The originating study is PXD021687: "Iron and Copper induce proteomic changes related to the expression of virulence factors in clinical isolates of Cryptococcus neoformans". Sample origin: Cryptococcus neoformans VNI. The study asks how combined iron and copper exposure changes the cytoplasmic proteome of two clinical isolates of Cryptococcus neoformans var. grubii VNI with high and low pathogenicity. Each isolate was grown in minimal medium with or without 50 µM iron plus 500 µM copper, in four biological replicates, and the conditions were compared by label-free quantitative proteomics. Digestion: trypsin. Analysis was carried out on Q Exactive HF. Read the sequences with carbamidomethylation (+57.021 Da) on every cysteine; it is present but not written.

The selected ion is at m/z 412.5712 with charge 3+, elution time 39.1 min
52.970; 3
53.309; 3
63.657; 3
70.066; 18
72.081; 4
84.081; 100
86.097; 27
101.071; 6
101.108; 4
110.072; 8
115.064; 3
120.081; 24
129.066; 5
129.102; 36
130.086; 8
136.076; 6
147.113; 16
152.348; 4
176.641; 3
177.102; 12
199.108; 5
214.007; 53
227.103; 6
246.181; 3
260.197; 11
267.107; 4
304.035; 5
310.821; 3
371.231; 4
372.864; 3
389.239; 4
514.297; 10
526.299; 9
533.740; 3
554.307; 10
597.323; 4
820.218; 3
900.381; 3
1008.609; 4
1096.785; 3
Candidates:
- KPEELLHEIK, very high, 99%
Calculated mass: 1234.6921 Da
Species: Cryptococcus neoformans
Neutral mass: 1234.692 Da
Labelled peaks: 70.066 -> imm(P), 84.081 -> imm(K-NH3), 86.097 -> imm(L/I), 101.108 -> a1, 110.072 -> imm(H), 129.102 -> y1-H2O, 130.086 -> y1-NH3, 147.113 -> y1, 260.197 -> y2, 371.231 -> y3-H2O, 389.239 -> y3, 526.299 -> y4, 554.307 -> y9^2, 597.323 -> b5